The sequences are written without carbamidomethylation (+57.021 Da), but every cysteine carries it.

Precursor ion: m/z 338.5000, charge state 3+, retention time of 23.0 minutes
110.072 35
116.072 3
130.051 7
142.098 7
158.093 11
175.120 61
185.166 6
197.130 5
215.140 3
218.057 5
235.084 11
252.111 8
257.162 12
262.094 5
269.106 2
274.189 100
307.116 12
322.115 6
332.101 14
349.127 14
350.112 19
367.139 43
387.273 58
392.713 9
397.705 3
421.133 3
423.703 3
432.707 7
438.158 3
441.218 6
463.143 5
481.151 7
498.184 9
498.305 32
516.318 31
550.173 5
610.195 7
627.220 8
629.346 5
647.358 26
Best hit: DNHMELVR (99%)
Mods: none
Theoretical neutral mass: 1012.4760 Da
Intensity explained: 82%
Residues the ladder does not order: D1-N2
Labelled peaks: {"y1 +R": 175.120, "y2 +V": 274.189, "y3 +L": 387.273, "y4 +E": 516.318, "y5 +M": 647.358, "y6++ +H": 392.713, "b3 +DNH": 367.139, "b4 +M": 498.184, "b5 +E": 627.220, "y1-NH3": 158.093, "y2-NH3": 257.162, "y4-H2O": 498.305, "y5-H2O": 629.346, "y7-NH3++": 441.218, "b3-H2O": 349.127, "b3-NH3": 350.112, "b4-NH3": 481.151, "b5-NH3": 610.195, "NH internal": 252.111, "HM internal": 269.106, "imm(H)": 110.072}

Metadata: Organism(s): Homo sapiens. Ions fragmented via HCD.